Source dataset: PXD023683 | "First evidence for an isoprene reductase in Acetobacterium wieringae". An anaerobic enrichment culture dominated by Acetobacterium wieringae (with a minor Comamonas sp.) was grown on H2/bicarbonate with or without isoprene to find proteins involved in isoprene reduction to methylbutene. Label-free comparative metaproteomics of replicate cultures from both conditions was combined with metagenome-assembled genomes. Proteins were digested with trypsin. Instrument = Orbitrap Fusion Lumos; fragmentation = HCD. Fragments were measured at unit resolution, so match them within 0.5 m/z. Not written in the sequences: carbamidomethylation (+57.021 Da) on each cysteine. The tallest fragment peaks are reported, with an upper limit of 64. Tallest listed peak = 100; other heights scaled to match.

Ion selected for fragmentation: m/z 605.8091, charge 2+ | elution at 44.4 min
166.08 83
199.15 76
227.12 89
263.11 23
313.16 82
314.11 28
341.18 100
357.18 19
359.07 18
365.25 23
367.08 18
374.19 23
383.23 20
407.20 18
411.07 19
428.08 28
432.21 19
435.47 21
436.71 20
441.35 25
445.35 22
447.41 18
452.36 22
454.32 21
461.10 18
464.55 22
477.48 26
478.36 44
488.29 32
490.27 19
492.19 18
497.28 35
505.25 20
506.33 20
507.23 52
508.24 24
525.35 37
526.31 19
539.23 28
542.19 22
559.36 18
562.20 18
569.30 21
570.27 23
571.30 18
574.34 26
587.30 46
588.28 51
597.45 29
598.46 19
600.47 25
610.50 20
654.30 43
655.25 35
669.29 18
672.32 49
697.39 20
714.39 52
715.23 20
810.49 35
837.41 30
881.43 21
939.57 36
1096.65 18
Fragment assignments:
  166.08 y1
  313.16 y2
  497.28 y4
  837.41 y7
  227.12 b2
  374.19 b3
  600.47 b5
  714.39 b6
  697.39 b6-NH3
  881.43 b8-NH3
  199.15 a2
  715.23 b6 13C
Assignment: ILFPENPSFF [very strong, 99%]
Formula: C61H83N11O15
Monoisotopic mass: 1209.6070 Da
Mass error: -2.8 ppm
Matched intensity: 28%
Backbone bonds with an ion: 6 of 9
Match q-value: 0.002
Specificity: one end was not made by the enzyme
Order taken from the database: P4-E5, P7-S8